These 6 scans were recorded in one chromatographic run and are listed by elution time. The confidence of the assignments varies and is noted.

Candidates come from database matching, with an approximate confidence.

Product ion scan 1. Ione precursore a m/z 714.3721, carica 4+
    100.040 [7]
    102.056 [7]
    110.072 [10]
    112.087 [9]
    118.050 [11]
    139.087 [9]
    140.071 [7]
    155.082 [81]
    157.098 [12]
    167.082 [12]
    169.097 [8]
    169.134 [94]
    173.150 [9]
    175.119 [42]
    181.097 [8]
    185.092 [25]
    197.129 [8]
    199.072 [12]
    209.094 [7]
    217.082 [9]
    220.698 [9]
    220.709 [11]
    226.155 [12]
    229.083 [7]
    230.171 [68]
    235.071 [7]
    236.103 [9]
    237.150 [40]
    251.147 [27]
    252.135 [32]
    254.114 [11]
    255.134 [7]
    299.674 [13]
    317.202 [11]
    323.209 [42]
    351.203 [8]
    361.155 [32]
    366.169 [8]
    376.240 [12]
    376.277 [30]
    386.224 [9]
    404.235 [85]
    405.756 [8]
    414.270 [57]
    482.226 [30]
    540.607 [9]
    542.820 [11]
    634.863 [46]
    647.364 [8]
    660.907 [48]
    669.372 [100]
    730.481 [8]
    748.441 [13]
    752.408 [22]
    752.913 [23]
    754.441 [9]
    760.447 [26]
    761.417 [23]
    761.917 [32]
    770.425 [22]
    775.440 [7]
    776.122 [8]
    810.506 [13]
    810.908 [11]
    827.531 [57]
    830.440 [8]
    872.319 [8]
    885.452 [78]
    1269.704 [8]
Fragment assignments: y1 +R 175.119 | y4 +PTK[TMT6plex] 730.481 | y5 +P 827.531 | y5²⁺ 414.270 | y7²⁺ +QE 542.820 | y9²⁺ +PS 634.863 | y12³⁺ +PSS[Phospho] 540.607 | b1 +[TMT6plex]-S 317.202 | b2 +S 404.235 | b5 +PPA 669.372 | b6 +T 770.425 | b7 +D 885.452 | y5-NH3 810.506 | y5-NH3²⁺ 405.756 | y12-H3PO4²⁺ 761.417 | b2-H2O 386.224 | b6-H2O 752.408 | a2 376.240 | internal-PGP 252.135 | internal-PGPV 351.203 | internal-PPATD 482.226 | Imm-E 102.056 | Imm-R-NH3 112.087 | whole tag 230.171 | y12-H3PO4²⁺+i 761.917
Best candidate: [TMT6plex]-SSPPATDPGPVPSS[Phospho]PSQEPPTK[TMT6plex]R (prob. 75%) or [TMT6plex]-SSPPATDPGPVPS[Phospho]SPSQEPPTK[TMT6plex]R (prob. 20%)
Protein match: UBX domain-containing protein 1 (Ubxn1, Q922Y1) | Position in protein: 187-209

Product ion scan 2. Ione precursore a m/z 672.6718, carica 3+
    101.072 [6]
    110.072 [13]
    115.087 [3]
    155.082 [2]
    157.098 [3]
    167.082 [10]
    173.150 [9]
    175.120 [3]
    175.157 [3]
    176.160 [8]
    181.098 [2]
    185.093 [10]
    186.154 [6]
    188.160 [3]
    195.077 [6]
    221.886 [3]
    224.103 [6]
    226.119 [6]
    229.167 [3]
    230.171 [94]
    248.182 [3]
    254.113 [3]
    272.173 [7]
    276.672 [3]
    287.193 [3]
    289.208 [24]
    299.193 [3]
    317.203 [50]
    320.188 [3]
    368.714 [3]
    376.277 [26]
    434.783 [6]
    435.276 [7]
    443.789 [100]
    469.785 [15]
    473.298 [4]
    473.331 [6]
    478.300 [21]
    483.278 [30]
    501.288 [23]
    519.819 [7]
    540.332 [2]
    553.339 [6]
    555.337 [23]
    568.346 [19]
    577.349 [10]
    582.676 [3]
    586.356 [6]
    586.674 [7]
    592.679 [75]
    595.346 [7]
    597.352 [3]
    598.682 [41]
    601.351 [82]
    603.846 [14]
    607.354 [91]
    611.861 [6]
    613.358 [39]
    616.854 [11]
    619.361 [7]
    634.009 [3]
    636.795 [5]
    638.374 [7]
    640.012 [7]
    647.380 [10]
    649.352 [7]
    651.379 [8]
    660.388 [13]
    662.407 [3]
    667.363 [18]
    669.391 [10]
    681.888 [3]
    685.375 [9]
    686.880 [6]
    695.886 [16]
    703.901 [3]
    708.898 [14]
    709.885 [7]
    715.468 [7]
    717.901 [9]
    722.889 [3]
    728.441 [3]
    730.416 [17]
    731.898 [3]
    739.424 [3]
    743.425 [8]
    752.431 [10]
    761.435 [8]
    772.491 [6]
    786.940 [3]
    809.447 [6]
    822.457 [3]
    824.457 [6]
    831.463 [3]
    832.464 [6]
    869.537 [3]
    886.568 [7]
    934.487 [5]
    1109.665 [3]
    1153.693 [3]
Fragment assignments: y1 +K[TMT6plex] 376.277 | y6 886.568 | y6²⁺ 443.789 | b1 +[TMT6plex]-S 317.203 | b3 +PS 501.288 | y4-NH3 715.468 | y5-NH3 772.491 | y6-NH3 869.537 | y6-H2O²⁺ 434.783 | y6-NH3²⁺ 435.276 | y7-H3PO4²⁺ 478.300 | y9-H3PO4 1153.693 | y9-H3PO4²⁺ 577.349 | b3-H2O 483.278 | b5-H3PO4 667.363 | a1 289.208 | a3 473.298 | precursor-H3PO4³⁺ 640.012 | whole tag 230.171
Best candidate: [TMT6plex]-SPSPS[Phospho]PTS[Phospho]PGSLRK[TMT6plex] (prob. 75%) or [TMT6plex]-SPS[Phospho]PSPTS[Phospho]PGSLRK[TMT6plex] (prob. 10%)
Protein match: Serine/threonine-protein kinase DCLK1 (Dclk1, Q9JLM8) | Position in protein: 330-343

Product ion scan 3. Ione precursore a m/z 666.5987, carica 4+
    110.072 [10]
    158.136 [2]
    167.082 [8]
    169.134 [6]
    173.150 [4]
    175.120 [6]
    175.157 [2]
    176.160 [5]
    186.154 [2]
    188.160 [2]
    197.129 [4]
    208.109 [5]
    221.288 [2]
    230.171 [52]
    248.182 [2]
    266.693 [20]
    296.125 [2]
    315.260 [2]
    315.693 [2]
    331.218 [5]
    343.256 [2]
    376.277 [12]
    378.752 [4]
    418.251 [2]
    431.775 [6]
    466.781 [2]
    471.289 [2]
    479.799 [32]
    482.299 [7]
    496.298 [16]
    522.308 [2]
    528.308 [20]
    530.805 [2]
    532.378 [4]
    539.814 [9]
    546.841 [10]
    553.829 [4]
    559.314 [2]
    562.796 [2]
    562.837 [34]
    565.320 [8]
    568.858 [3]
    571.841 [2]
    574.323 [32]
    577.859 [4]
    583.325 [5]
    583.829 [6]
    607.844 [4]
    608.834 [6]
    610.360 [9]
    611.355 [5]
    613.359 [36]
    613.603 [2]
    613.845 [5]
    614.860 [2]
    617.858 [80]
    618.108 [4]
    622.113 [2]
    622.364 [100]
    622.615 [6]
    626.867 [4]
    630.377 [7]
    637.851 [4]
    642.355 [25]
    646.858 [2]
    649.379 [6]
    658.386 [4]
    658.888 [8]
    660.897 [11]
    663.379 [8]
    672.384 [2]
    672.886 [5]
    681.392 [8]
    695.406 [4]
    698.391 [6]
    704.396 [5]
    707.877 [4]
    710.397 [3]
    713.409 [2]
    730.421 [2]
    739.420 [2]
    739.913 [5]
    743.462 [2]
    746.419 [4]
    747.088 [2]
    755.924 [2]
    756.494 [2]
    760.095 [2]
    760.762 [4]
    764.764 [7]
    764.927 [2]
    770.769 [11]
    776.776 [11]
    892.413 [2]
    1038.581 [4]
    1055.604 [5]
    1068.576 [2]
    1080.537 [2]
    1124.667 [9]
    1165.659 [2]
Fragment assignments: y1 +K[TMT6plex] 376.277 | y2 +R 532.378 | y2²⁺ 266.693 | y6²⁺ 479.799 | b1 +[TMT6plex]-T 331.218 | b2 +S 418.251 | b4²⁺ +SK[TMT6plex] 431.775 | b5²⁺ +E 496.298 | b6²⁺ +S 539.814 | y3-NH3 630.377 | y3-NH3²⁺ 315.693 | y4-NH3 743.462 | y6-NH3²⁺ 471.289 | y8-H3PO4 1124.667 | y8-H3PO4²⁺ 562.837 | y10-H3PO4²⁺ 660.897 | y13-H2O²⁺ 892.413 | b6-H2O²⁺ 530.805 | b7-H3PO4²⁺ 574.323 | b9-H3PO4²⁺ 672.384 | internal-PTLDR 583.325 | whole tag 230.171
Best candidate: [TMT6plex]-TSSK[TMT6plex]ESS[Phospho]PVPS[Phospho]PTLDRK[TMT6plex] (prob. 90%) or [TMT6plex]-TSSK[TMT6plex]ES[Phospho]SPVPS[Phospho]PTLDRK[TMT6plex] (prob. 10%)
Formula: C100[13C]12H192N25[15N]3O41P2 | Theoretical neutral mass: 2662.3589 Da | Bonds covered: 8 of 16 | Protein match: Spectrin beta chain, non-erythrocytic 1 (Sptbn1, Q62261) | Position in protein: 2158-2174 | Residues whose order the peaks leave open: S3-K4, S7-S11, P12-D15

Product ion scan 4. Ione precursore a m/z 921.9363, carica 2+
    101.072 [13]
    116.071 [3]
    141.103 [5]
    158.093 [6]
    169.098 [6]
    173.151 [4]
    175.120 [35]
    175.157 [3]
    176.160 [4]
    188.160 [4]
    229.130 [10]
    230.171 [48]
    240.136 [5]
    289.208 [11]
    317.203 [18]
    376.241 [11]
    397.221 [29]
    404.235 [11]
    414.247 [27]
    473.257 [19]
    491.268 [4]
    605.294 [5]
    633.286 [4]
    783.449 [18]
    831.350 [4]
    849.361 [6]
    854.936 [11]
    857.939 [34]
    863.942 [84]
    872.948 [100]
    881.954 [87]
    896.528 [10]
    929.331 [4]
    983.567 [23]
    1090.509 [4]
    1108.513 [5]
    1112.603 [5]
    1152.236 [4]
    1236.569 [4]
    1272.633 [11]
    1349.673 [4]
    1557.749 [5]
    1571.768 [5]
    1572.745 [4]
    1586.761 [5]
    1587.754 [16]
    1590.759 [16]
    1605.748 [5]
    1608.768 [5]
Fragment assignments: y1 +R 175.120 | y4 +PAA 414.247 | y8 783.449 | y9 +L 896.528 | y10 +S 983.567 | y11 +E 1112.603 | y12 +C[Carbamidomethyl] 1272.633 | b1 +[TMT6plex]-S 317.203 | b2 +S 404.235 | y1-NH3 158.093 | y2-NH3 229.130 | y4-NH3 397.221 | b3-H3PO4 473.257 | b4-H3PO4 633.286 | b6-H3PO4 849.361 | b6-H2O 929.331 | b9-H3PO4 1090.509 | a1 289.208 | a2 376.241 | precursor-H3PO4²⁺ 872.948 | internal-PA-CO 141.103 | internal-PA 169.098 | internal-PAA 240.136 | Imm-Q 101.072 | whole tag 230.171
Best candidate: [TMT6plex]-SSS[Phospho]C[Carbamidomethyl]ESLGAQLPAAR (prob. 98%)
Formula: C69[13C]4H125N21[15N]O29PS | Theoretical neutral mass: 1841.8546 Da | Bonds covered: 9 of 14 | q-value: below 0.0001 | Protein match: Phosphatidylinositol-3,5-bisphosphate 3-phosphatase MTMR2 (Mtmr2, Q9Z2D1) | Position in protein: 4-18 | Residues whose order the peaks leave open: G8-L11, P12-A14

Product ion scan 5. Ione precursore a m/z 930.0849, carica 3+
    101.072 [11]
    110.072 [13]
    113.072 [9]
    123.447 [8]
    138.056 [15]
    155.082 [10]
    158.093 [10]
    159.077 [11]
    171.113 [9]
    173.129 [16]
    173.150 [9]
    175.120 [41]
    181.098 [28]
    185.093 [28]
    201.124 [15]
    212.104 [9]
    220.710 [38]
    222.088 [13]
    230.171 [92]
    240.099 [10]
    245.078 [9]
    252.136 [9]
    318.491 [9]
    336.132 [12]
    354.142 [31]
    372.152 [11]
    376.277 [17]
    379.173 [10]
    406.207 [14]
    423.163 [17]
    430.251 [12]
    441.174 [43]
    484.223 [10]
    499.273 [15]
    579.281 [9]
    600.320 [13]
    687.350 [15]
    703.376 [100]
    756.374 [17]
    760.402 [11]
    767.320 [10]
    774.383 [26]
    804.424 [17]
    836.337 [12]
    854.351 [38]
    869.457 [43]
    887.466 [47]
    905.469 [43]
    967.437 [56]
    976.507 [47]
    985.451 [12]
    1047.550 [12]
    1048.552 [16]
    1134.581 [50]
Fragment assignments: y1 +R 175.120 | y4 +GSS 406.207 | y7 +PTV 703.376 | y8 +T 804.424 | y9 +T 905.469 | y10 +A 976.507 | y11 +A 1047.550 | y12 +S 1134.581 | b2 +[TMT6plex]-AE 430.251 | b7 985.451 | y1-NH3 158.093 | b3-H3PO4 499.273 | b4-H3PO4 600.320 | b5-H3PO4 687.350 | b5-H2O 767.320 | b6-H3PO4 774.383 | b6-H2O 854.351 | b7-H3PO4 887.466 | b7-H2O 967.437 | internal-SA 159.077 | internal-SI-CO 173.129 | internal-SI 201.124 | whole tag 230.171 | y11+i 1048.552
Best candidate: [TMT6plex]-AES[Phospho]TSSISS[Phospho]TNSLSAATTPTVGSSR (prob. 30%) or [TMT6plex]-AES[Phospho]TSSISSTNS[Phospho]LSAATTPTVGSSR (prob. 25%) or [TMT6plex]-AES[Phospho]TSSISST[Phospho]NSLSAATTPTVGSSR (prob. 15%)

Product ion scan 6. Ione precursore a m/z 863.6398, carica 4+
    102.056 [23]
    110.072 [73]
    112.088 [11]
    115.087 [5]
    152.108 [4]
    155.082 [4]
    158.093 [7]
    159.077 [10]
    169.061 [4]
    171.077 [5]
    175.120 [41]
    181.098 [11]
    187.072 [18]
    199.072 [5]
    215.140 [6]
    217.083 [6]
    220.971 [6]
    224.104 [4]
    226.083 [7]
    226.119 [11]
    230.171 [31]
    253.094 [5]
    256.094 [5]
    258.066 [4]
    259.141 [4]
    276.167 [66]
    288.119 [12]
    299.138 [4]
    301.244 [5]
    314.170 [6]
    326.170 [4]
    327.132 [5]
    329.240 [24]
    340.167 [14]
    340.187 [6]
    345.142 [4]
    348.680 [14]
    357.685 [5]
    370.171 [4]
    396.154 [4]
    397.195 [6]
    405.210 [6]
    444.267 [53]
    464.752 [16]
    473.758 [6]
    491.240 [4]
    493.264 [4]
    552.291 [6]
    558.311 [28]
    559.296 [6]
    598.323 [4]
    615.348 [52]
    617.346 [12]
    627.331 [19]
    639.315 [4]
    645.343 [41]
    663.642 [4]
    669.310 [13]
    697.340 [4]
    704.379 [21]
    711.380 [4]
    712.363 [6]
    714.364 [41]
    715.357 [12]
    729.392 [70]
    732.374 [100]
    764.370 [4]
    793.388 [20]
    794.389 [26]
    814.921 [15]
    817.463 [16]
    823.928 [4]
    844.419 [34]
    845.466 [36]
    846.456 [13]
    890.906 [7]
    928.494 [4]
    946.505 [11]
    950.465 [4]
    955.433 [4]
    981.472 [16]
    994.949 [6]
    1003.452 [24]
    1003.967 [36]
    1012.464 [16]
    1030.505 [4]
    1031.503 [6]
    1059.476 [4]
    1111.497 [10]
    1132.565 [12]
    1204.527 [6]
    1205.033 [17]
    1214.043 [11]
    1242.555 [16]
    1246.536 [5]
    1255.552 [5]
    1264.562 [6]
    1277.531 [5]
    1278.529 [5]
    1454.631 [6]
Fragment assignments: y1 +R 175.120 | y2 +T 276.167 | y3 +E 405.210 | y5 +PL 615.348 | y6 +N 729.392 | y7 +D 844.419 | y8 +H 981.472 | y8²⁺ 491.240 | y10 +C[Carbamidomethyl]T 1242.555 | y12 +PD 1454.631 | b1 +[TMT6plex]-V 329.240 | b2 +D 444.267 | b3 +N 558.311 | b4 +S 645.343 | b5 +S 732.374 | b6 +L 845.466 | b7 +T 946.505 | b9 +GE 1132.565 | y1-NH3 158.093 | y2-NH3 259.141 | y5-NH3 598.323 | y6-H2O 711.380 | y6-NH3 712.363 | y15-H3PO4²⁺ 890.906 | y19-H3PO4²⁺ 1111.497 | y21-H3PO4²⁺ 1204.527 | b4-H2O 627.331 | b5-H2O 714.364 | b7-H2O 928.494 | b16-H3PO4²⁺ 950.465 | a1 301.244 | a4 617.346 | a5 704.379 | a6 817.463 | internal-TG 159.077 | internal-GE-H2O 169.061 | internal-GE 187.072 | internal-ES-H2O 199.072 | internal-LT 215.140 | internal-ES 217.083 | internal-PQ 226.119 | internal-HD 253.094 | internal-TGE 288.119 | internal-DNP 327.132 | internal-PLE 340.187 | Imm-E 102.056 | Imm-H 110.072 | Imm-R-NH3 112.088 | whole tag 230.171 | y21-H3PO4²⁺+i 1205.033
Best candidate: [TMT6plex]-VDNSSLTGESEPQTRS[Phospho]PDC[Carbamidomethyl]THDNPLETR (prob. 60%) or [TMT6plex]-VDNSSLTGES[Phospho]EPQTRSPDC[Carbamidomethyl]THDNPLETR (prob. 20%) or [TMT6plex]-VDNSSLTGESEPQT[Phospho]RSPDC[Carbamidomethyl]THDNPLETR (prob. 15%)
Protein match: Sodium/potassium-transporting ATPase subunit alpha-3 (Atp1a3, Q6PIC6) | Position in protein: 203-230

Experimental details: Biological source: Mus musculus. Experimental condition: method: TMT labelled, phosphopeptide enrichment, LC-MS/MS. The proteins underwent trypsin digestion. MS2 fragmentation method: HCD.